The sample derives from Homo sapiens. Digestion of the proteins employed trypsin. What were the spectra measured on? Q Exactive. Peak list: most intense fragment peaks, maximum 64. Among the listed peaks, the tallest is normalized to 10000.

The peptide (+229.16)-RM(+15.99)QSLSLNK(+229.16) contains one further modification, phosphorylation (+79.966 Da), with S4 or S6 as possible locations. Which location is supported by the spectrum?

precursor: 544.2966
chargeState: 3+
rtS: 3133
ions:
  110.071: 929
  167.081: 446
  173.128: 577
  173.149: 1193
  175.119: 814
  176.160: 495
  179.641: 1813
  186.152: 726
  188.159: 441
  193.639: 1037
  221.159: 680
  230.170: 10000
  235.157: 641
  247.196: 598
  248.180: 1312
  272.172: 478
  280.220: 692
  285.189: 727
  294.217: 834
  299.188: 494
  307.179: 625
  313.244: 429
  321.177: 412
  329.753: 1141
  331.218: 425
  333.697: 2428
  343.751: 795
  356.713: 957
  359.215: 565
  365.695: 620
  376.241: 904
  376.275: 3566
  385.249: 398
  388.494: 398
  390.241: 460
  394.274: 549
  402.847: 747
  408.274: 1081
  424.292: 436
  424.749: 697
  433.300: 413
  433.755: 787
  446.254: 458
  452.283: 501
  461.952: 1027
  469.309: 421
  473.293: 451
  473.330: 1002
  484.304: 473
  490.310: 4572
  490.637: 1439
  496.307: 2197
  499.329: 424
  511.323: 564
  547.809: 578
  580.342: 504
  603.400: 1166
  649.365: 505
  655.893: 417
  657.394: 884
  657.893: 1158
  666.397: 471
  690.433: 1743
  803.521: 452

S4 fits y4 at 690.433 and y5 at 803.521; the alternative, S6, fails to. The modification is on S4: (+229.16)-RM(+15.99)QS(+79.97)LSLNK(+229.16).

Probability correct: 99%
Annotated peaks: 193.639 (b1++) | 230.170 (intact tag) | 365.695 (b4-H3PO4++) | 376.275 (y1) | 469.309 (b2-CH4SO) | 473.293 (y2-NH3) | 603.400 (y3) | 690.433 (y4) | 803.521 (y5)